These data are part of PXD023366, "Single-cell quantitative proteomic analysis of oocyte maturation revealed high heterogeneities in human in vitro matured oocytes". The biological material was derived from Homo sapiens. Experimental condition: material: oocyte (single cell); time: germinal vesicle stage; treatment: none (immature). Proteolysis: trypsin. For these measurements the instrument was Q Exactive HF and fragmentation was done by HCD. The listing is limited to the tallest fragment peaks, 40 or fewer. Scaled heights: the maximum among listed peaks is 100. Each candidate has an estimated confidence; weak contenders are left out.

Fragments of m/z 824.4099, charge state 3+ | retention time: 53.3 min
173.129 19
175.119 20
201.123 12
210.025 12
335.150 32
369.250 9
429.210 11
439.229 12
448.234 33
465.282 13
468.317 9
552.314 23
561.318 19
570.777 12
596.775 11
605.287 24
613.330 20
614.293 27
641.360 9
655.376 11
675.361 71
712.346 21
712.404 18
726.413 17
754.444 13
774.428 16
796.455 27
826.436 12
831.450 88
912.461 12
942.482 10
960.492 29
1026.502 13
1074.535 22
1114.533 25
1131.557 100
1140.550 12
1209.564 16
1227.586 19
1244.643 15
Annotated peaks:
m/z 175.12: y1+
m/z 335.15: y2+
m/z 448.23: y3+
m/z 561.32: y4+
m/z 675.36: y5+
m/z 774.43: y6+
m/z 831.45: y7+
m/z 960.49: y8+
m/z 1074.54: y9+
m/z 1131.56: y10+
m/z 1244.64: y11+
m/z 201.12: b2+
m/z 439.23: b4+
m/z 552.31: b5+
m/z 712.35: b6+
m/z 912.46: b8+
m/z 1026.50: b9+
m/z 1140.55: b10+
m/z 570.78: b10++
m/z 1227.59: b11+
m/z 614.29: b11++
m/z 942.48: y8-H2O+
m/z 1114.53: y10-NH3+
m/z 1209.56: b11-H2O+
m/z 605.29: b11-H2O++
m/z 173.13: a2+
m/z 429.21: internal LSNN
m/z 465.28: internal LTHL
Proposed sequence: SLTHLC[+57.0215]LSNNSLGNEGVNLLC[+57.0215]R (very strong)
Explained intensity: 81%
Backbone bonds with an ion: 18 of 21
Precursor neutral mass: 2470.208 Da
Residues the ladder does not order: S1-L2, T3-H4, L7-S8